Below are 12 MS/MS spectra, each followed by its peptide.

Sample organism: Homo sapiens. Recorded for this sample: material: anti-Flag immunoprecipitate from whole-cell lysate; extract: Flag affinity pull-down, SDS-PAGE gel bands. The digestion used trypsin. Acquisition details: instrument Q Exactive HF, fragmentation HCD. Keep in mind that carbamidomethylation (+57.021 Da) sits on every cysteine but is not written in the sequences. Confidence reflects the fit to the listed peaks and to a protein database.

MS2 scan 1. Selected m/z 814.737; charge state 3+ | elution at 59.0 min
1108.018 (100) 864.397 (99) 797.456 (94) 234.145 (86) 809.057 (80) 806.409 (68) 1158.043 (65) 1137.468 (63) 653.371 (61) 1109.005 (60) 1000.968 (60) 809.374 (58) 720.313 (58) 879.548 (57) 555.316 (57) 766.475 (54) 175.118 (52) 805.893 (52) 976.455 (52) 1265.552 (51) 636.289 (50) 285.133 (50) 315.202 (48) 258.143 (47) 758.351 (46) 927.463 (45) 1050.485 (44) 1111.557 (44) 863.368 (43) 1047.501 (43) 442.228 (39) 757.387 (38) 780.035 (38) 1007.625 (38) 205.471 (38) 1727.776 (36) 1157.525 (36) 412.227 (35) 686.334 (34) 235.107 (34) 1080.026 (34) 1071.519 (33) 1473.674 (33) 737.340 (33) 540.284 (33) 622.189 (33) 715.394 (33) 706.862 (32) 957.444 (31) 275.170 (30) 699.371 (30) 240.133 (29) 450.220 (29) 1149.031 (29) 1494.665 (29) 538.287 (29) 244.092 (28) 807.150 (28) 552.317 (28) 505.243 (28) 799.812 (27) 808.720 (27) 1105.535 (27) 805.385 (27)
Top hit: KVDVSSVPDHLKEQEDWTDSK, 99%
Calculated monoisotopic mass: 2441.1710 Da; Observed mass: 2441.189 Da
Peaks accounted for:
  234.145 y2
  315.202 a3
  450.220 y4
  636.289 y5
  653.371 b12++
  715.394 b7
  758.351 y12++
  808.720 precursor-H2O+++
  809.057 precursor-NH3+++
  864.397 y14++
  927.463 b9
  957.444 y16++
  1000.968 y17++
  1047.501 b18++
  1050.485 y18++
  1108.018 y19++
  1137.468 y9
  1149.031 y20-NH3++
  1157.525 y20++
  1265.552 y10
  1727.776 y14

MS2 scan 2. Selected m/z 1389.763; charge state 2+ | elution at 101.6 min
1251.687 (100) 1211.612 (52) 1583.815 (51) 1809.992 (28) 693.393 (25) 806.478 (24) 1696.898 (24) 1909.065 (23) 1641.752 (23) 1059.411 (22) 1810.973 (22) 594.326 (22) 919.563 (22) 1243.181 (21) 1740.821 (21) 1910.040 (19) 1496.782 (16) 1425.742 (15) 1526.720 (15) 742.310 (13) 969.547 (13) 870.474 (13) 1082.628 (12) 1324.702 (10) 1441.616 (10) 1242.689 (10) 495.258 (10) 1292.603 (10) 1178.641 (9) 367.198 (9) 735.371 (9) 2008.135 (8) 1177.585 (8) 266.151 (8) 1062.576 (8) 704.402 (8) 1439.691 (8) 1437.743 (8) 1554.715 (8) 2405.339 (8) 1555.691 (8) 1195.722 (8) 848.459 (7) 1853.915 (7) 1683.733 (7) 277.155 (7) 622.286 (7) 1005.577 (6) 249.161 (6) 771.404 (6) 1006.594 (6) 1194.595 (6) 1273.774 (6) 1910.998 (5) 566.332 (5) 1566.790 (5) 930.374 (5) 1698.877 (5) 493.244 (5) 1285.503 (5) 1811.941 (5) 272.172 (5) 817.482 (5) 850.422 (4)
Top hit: YLPPATQVVLISATLPHEILEMTNK, 99%
Calculated monoisotopic mass: 2777.5037 Da; Observed mass: 2777.511 Da
Peaks accounted for:
  249.161 a2
  266.151 PPA internal
  277.155 b2
  367.198 PPAT internal
  493.244 y4
  495.258 PPATQ internal
  594.326 PPATQV internal
  622.286 y5
  735.371 y6
  771.404 b7
  848.459 y7
  870.474 b8
  969.547 b9
  1082.628 b10
  1194.595 y10-NH3
  1195.722 b11
  1211.612 y10
  1242.689 y23-H2O++
  1243.181 y23-NH3++
  1251.687 y23++
  1324.702 y11
  1425.742 y12
  1496.782 y13
  1566.790 y14-NH3
  1583.815 y14
  1696.898 y15
  1809.992 y16
  1909.065 y17
  2008.135 y18
  2405.339 y22

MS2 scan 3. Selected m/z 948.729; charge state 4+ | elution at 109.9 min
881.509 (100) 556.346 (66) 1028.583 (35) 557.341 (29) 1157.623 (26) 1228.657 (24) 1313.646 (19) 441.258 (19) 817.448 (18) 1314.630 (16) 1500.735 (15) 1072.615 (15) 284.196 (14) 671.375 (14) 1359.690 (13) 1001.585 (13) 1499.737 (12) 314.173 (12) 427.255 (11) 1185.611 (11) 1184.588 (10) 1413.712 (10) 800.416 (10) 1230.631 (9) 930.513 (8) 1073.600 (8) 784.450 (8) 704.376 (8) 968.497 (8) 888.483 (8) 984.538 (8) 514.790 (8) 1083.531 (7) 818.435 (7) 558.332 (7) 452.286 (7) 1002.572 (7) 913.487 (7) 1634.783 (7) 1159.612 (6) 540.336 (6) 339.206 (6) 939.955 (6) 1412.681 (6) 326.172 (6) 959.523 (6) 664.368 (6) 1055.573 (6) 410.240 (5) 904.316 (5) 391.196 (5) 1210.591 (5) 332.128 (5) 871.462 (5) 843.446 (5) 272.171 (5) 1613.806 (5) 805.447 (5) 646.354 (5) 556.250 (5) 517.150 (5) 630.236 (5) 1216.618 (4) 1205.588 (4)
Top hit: ALELLNYLAALNDDGDLTELGSMMAEFPLDPQLAK, 90%
Calculated monoisotopic mass: 3790.8685 Da; Observed mass: 3790.887 Da
Peaks accounted for:
  314.173 b3
  326.172 PLD internal
  332.128 MAE internal
  339.206 PQL internal
  391.196 LNY internal
  410.240 PQLA internal
  427.255 b4
  441.258 y8++
  514.790 y9++
  540.336 b5
  556.346 y5
  664.368 PLDPQL internal
  671.375 y6
  784.450 y7
  800.416 b7-NH3
  817.448 b7
  881.509 y8
  913.487 b8-NH3
  930.513 b8
  984.538 b9-NH3
  1001.585 b9
  1028.583 y9
  1055.573 b10-NH3
  1072.615 b10
  1157.623 y10
  1228.657 y11
  1359.690 y12
  1634.783 y15

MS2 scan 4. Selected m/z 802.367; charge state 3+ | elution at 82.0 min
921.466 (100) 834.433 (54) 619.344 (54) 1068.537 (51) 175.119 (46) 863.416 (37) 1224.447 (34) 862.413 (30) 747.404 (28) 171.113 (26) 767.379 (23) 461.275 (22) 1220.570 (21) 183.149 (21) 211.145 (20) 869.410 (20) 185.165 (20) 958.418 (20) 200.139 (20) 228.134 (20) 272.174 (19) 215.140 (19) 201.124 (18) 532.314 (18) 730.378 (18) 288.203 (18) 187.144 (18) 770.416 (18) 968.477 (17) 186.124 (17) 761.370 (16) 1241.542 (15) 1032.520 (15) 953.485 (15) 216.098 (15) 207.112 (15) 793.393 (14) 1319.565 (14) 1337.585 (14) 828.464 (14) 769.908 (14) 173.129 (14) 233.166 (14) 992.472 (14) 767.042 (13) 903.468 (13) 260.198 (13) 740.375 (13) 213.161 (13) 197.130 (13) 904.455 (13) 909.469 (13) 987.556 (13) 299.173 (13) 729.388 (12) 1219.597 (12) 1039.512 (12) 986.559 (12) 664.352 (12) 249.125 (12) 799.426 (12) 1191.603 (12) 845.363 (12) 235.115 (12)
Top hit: GLFSDEEDSEDLFSSQSASNLK, 90%
Calculated monoisotopic mass: 2404.0554 Da; Observed mass: 2404.079 Da
Peaks accounted for:
  171.113 b2
  260.198 y2
  461.275 y4
  532.314 y5
  619.344 y6
  729.388 y7-H2O
  730.378 y7-NH3
  747.404 y7
  834.433 y8
  903.468 y9-H2O
  921.466 y9
  1068.537 y10
  1224.447 b11

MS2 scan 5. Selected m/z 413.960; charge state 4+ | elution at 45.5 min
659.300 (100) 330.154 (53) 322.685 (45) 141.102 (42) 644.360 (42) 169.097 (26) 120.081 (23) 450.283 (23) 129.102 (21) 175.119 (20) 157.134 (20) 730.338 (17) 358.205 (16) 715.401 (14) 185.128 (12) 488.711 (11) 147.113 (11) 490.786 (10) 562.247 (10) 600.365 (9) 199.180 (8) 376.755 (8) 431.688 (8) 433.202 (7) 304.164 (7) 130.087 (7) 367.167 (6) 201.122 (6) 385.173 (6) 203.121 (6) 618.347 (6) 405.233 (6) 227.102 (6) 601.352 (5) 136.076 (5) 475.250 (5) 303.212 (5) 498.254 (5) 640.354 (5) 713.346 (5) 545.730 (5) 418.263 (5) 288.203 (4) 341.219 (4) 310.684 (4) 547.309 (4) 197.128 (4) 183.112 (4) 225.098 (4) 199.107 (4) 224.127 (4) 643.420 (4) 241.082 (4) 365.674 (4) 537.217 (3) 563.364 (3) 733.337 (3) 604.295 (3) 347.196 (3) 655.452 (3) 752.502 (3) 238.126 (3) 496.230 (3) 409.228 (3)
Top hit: HSLHEEENNIFKR, 99%
Calculated monoisotopic mass: 1651.8067 Da; Observed mass: 1651.811 Da
Peaks accounted for:
  120.081 imm. F
  175.119 y1
  225.098 b2
  238.126 b4++
  303.212 y2
  367.167 b6++
  431.688 b7++
  450.283 y3
  475.250 b4
  488.711 b8++
  537.217 b9-NH3++
  545.730 b9++
  563.364 y4
  604.295 b5
  733.337 b6

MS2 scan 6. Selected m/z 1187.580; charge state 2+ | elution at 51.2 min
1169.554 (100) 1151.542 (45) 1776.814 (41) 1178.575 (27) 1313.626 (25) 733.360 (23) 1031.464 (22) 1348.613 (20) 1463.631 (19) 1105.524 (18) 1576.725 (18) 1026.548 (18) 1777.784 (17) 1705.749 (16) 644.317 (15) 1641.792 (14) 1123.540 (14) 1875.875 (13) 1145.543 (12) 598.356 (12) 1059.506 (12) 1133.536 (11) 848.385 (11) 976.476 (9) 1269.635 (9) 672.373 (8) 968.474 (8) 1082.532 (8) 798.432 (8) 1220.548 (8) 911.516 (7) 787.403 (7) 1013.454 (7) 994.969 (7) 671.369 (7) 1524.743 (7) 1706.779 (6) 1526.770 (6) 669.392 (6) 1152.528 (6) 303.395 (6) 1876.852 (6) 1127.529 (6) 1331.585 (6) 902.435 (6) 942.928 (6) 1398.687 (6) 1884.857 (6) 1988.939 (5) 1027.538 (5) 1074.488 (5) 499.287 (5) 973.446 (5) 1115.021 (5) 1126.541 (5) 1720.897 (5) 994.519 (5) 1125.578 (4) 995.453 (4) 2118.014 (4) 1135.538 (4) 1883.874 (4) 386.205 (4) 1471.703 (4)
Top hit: KQELVAELDQDEKDQQNTSR, 99%
Calculated monoisotopic mass: 2373.1408 Da; Observed mass: 2373.145 Da
Peaks accounted for:
  386.205 b3
  499.287 b4
  598.356 b5
  669.392 b6
  733.360 y6
  798.432 b7
  848.385 y7
  911.516 b8
  976.476 y8
  994.969 y17++
  1026.548 b9
  1059.506 y18++
  1105.524 y9
  1115.021 y19-NH3++
  1123.540 y19++
  1178.575 precursor-H2O++
  1220.548 y10
  1269.635 b11
  1331.585 y11-NH3
  1348.613 y11
  1398.687 b12
  1463.631 y12
  1526.770 b13
  1576.725 y13
  1641.792 b14
  1705.749 y14
  1776.814 y15
  1875.875 y16
  1988.939 y17
  2118.014 y18

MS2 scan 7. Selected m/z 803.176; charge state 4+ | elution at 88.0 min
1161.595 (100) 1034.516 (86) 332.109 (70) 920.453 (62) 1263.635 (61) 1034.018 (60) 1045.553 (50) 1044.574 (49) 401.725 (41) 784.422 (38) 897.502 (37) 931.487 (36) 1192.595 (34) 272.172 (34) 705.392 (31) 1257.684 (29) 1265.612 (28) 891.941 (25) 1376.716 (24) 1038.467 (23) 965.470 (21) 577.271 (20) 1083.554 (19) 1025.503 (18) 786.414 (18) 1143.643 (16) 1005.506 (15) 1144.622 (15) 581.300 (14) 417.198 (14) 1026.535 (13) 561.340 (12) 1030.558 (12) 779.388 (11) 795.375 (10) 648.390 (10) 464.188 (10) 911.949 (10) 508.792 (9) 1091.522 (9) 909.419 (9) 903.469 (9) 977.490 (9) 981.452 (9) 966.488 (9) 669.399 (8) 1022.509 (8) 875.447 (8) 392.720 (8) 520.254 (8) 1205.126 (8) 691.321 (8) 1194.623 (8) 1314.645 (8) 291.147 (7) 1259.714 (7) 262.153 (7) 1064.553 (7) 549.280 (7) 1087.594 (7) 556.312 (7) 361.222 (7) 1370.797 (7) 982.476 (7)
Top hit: IKEAGGIDLFVGGIGPDGHIAFNEPGSSLVSR, 99%
Calculated monoisotopic mass: 3208.6517 Da; Observed mass: 3208.675 Da
Peaks accounted for:
  262.153 y2
  361.222 y3
  392.720 b8++
  401.725 y8++
  520.254 PDGHI internal
  556.312 b6
  561.340 y5
  669.399 b7
  705.392 y7
  784.422 b8
  891.941 y17++
  897.502 b9
  911.949 y18-NH3++
  920.453 y18++
  931.487 y9
  1005.506 y20++
  1025.503 y21-NH3++
  1034.018 y21++
  1034.516 y21++ isotope
  1044.574 b10
  1083.554 y22++
  1143.643 b11
  1192.595 y11
  1205.126 y24-NH3++
  1257.684 b13
  1263.635 y12
  1376.716 y13

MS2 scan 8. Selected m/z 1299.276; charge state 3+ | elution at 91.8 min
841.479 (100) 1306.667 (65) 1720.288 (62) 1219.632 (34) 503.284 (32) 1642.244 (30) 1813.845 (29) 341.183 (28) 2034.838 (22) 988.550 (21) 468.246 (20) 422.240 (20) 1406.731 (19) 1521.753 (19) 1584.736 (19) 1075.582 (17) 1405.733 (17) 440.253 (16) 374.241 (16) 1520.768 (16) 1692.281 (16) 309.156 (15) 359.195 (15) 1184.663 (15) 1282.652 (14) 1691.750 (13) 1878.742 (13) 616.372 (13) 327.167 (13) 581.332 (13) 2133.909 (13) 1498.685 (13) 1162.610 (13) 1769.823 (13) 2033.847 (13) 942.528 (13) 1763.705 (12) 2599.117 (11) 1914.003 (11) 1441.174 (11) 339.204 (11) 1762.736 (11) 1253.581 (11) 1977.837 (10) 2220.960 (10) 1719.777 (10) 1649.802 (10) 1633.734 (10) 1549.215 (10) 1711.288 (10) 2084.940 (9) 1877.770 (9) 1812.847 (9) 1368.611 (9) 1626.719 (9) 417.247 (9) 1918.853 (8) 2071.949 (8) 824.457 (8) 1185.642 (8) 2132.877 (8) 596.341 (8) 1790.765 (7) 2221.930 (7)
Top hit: GTISVGVDATDLFDRYDEEYEDVSGSSFPQIEINK, 90%
Calculated monoisotopic mass: 3894.7960 Da; Observed mass: 3894.806 Da
Peaks accounted for:
  339.204 PQI internal
  341.183 b4-H2O
  359.195 b4
  374.241 y3
  440.253 b5-H2O
  468.246 PQIE internal
  503.284 y4
  581.332 PQIEI internal
  596.341 b7-H2O
  616.372 y5
  824.457 y7-NH3
  841.479 y7
  988.550 y8
  1075.582 y9
  1162.610 y10
  1219.632 y11
  1306.667 y12
  1405.733 y13
  1406.731 y13 isotope
  1520.768 y14
  1649.802 y15
  1711.288 y30-NH3++
  1719.777 y30++
  1812.847 y16

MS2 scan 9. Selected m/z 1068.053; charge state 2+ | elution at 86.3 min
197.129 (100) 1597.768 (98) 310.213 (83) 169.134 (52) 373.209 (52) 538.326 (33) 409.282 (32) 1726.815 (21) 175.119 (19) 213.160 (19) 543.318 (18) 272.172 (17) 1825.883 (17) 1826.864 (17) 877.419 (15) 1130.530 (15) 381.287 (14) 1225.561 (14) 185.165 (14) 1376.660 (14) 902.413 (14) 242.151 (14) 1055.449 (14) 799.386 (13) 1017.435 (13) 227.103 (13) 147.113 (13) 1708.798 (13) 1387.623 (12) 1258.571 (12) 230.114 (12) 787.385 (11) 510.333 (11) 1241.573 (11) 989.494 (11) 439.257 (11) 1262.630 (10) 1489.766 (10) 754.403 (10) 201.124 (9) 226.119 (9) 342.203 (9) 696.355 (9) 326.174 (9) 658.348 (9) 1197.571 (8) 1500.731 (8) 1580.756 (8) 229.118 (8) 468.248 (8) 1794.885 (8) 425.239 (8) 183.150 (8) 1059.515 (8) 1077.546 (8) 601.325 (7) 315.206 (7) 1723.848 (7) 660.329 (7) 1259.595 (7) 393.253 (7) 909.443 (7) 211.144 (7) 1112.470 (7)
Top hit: PVIVEPLEQLDDEDGLPEK, 90%
Calculated monoisotopic mass: 2134.0681 Da; Observed mass: 2134.091 Da
Peaks accounted for:
  147.113 y1
  169.134 a2
  183.150 PL-CO internal
  185.165 VI-CO internal
  197.129 b2
  201.124 VE-CO internal
  211.144 PL internal
  213.160 VI internal
  227.103 EP internal
  229.118 VE internal
  242.151 QL internal
  310.213 b3
  326.174 VEP internal
  342.203 IVE internal
  373.209 y3
  381.287 a4
  409.282 b4
  439.257 IVEP internal
  468.248 PLEQ internal
  510.333 a5
  538.326 b5
  543.318 y5
  658.348 y6
  696.355 PLEQLD internal
  787.385 y7
  799.386 y14++
  902.413 y8
  1017.435 y9
  1059.515 precursor-NH3++
  1130.530 y10
  1241.573 y11-NH3
  1258.571 y11
  1387.623 y12
  1500.731 y13
  1580.756 y14-NH3
  1597.768 y14
  1708.798 y15-H2O
  1726.815 y15
  1825.883 y16

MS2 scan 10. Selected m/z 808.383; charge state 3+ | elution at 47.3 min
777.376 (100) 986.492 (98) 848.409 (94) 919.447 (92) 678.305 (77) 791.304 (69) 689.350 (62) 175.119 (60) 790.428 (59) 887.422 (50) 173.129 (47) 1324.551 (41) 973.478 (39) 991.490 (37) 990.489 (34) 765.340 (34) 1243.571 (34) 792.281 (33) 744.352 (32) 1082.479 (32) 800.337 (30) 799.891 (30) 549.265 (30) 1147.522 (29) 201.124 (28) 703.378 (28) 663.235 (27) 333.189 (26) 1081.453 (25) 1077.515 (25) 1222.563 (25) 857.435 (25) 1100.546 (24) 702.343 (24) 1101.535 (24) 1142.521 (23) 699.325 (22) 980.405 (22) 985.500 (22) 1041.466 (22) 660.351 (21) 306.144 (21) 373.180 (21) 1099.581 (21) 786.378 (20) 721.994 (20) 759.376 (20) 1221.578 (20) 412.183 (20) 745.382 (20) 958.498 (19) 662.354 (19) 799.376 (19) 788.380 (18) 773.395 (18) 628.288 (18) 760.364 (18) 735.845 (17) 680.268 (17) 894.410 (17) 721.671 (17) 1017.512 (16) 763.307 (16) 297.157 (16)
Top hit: TVETRDGQVINETSQHHDDLE, 90%
Calculated monoisotopic mass: 2422.0997 Da; Observed mass: 2422.127 Da
Peaks accounted for:
  173.129 a2
  201.124 b2
  702.343 b6
  759.376 b7
  887.422 b8
  958.498 a9
  980.405 y8
  986.492 b9
  1081.453 y9
  1099.581 b10
  1324.551 y11

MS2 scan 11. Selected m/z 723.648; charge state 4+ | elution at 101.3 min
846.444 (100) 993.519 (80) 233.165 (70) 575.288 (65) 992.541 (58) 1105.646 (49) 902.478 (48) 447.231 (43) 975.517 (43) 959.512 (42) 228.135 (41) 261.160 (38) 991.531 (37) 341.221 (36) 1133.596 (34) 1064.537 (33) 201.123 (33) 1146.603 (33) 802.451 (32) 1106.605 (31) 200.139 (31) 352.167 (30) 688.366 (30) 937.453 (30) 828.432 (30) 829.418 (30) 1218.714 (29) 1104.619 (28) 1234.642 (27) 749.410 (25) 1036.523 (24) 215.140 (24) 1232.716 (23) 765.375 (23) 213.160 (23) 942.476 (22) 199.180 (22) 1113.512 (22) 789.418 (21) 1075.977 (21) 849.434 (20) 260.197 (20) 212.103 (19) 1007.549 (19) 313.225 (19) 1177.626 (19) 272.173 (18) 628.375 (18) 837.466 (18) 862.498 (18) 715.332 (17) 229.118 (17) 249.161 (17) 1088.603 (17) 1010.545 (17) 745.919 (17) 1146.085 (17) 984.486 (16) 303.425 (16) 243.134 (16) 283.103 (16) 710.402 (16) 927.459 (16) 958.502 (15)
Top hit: LFIGGLPNYLNDDQVKELLTSFGPLK, 90%
Calculated monoisotopic mass: 2890.5480 Da; Observed mass: 2890.563 Da
Peaks accounted for:
  233.165 a2
  260.197 y2
  261.160 b2
  749.410 y7
  862.498 y8
  902.478 y16++
  958.502 b9-NH3
  975.517 b9
  1088.603 b10
  1104.619 y10
  1146.085 y20++
  1232.716 y11

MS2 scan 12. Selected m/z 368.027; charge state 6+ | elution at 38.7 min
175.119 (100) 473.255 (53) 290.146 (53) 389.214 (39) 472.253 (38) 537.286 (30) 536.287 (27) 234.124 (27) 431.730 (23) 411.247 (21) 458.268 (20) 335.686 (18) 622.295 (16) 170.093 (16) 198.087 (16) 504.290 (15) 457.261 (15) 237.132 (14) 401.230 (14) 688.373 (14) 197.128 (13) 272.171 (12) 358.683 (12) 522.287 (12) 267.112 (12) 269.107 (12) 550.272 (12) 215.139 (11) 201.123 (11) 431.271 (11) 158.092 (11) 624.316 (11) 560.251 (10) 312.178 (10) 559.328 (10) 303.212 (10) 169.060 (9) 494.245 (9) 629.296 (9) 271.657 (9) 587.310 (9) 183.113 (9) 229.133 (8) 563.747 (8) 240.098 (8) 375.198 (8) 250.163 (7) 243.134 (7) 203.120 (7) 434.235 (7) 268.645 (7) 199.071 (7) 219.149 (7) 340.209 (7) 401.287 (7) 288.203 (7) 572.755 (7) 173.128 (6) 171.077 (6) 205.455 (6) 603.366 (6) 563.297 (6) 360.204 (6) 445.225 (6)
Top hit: QQGDHSLKEHELLEQQKR, 90%
Calculated monoisotopic mass: 2202.1141 Da; Observed mass: 2202.118 Da
Peaks accounted for:
  158.092 y1-NH3
  175.119 y1
  229.133 a2
  240.098 b2-NH3
  271.657 y4-NH3++
  303.212 y2
  335.686 y5-H2O++
  401.230 y6++
  431.271 y3
  522.287 y8++
  559.328 y4
  688.373 y5